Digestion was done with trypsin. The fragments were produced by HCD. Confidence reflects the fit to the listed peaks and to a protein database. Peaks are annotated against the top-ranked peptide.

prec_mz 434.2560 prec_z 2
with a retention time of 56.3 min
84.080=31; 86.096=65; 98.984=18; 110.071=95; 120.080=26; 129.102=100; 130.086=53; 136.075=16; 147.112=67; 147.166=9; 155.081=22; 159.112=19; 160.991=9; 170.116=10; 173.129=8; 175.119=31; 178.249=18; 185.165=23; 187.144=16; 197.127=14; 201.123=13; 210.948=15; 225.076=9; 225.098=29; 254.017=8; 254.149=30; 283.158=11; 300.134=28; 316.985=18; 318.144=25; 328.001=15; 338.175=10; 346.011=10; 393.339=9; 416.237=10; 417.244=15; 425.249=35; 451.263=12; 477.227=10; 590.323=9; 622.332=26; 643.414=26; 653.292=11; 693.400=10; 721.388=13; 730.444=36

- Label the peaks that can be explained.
  147.112 y1, 417.244 y4, 643.414 y6, 730.444 y7, 225.098 b2, 451.263 b4, 283.158 b5++, 622.332 b6, 721.388 b7, 129.102 y1-H2O, 130.086 y1-NH3, 693.400 a7, 425.249 prec-H2O++, 173.129 internal SL-CO, 201.123 internal SL, 84.080 Imm-K-NH3, 86.096 Imm-L/I, 110.071 Imm-H

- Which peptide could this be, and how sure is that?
  HSLLNGVK [99%]

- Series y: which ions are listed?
  y1, y4, y6 and y7.